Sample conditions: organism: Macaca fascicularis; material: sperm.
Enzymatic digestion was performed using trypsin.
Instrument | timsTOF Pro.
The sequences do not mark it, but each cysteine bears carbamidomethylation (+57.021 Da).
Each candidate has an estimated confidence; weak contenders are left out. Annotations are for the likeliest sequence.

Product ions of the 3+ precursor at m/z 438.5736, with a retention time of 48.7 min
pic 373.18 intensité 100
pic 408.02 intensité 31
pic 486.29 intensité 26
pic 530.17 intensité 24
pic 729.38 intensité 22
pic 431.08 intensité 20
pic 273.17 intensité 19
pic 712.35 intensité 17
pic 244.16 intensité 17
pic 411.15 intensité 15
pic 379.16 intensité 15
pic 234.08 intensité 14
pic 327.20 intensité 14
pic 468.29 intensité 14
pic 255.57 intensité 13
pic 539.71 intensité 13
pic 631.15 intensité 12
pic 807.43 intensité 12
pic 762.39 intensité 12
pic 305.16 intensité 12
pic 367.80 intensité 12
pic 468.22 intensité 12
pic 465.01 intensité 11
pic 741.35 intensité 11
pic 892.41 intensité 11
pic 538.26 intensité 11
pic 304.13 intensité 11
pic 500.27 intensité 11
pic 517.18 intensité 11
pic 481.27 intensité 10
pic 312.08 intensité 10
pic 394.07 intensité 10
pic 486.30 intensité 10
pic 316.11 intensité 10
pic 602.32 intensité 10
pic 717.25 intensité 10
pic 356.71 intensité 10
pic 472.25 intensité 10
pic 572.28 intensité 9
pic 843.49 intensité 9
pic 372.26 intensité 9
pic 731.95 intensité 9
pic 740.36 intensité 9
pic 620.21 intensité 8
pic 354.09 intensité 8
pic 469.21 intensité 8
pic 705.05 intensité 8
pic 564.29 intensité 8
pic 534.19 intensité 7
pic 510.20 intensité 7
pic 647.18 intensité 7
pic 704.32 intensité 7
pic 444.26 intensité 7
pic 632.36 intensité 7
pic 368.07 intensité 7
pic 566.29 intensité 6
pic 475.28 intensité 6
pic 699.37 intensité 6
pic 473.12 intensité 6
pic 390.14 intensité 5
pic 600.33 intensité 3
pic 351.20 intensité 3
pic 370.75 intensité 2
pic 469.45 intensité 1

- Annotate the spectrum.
  y5 at 486.30, y7 at 729.38, b3 at 373.18, b4 at 472.25, b6 at 699.37, y7-NH3 at 712.35, a4 at 444.26, int VIN at 327.20

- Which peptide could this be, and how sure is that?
  PFQVINEGGKPK
Estimated probability: 99%

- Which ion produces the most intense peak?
  For m/z 373.18, the assignment is b3: the first 3 residues (PFQ), charge 1+.

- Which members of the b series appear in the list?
  b3, b4 and b6.

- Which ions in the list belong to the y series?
  y5 and y7.

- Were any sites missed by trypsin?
  Missed cleavages: none.